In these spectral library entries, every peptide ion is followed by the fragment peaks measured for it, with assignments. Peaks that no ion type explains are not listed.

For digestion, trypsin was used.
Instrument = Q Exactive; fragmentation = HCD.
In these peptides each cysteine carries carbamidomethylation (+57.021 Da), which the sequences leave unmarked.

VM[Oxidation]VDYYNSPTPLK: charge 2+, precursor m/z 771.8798
129.102  19 = y1-H2O
130.086  8 = y1-NH3
136.076  22 = imm. Y
147.113  16 = y1
183.113  15 = b2-CH4SO
211.144  4 = internal PL
219.115  22 = a2
247.110  100 = b2
346.178  14 = b3
357.249  37 = y3
362.137  12 = internal M[Oxidation]VD
397.207  5 = b4-CH4SO
461.207  10 = b4
555.351  15 = y5
642.381  12 = y6
756.420  14 = y7
919.485  24 = y8
1082.546  21 = y9
1197.577  35 = y10
1296.640  51 = y11
1297.643  53 = y11+i
Probability: 0.99

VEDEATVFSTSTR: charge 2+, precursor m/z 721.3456
120.081  13 = imm. F
175.119  17 = y1
201.123  75 = a2
229.118  50 = b2
245.076  28 = internal ED
316.114  23 = internal DEA
344.145  31 = b3
464.247  12 = y4
551.277  41 = y5
627.259  11 = b6-H2O
698.346  100 = y6
797.414  49 = y7
898.461  72 = y8
969.500  43 = y9
1098.543  18 = y10
1213.567  48 = y11
Probability: 0.99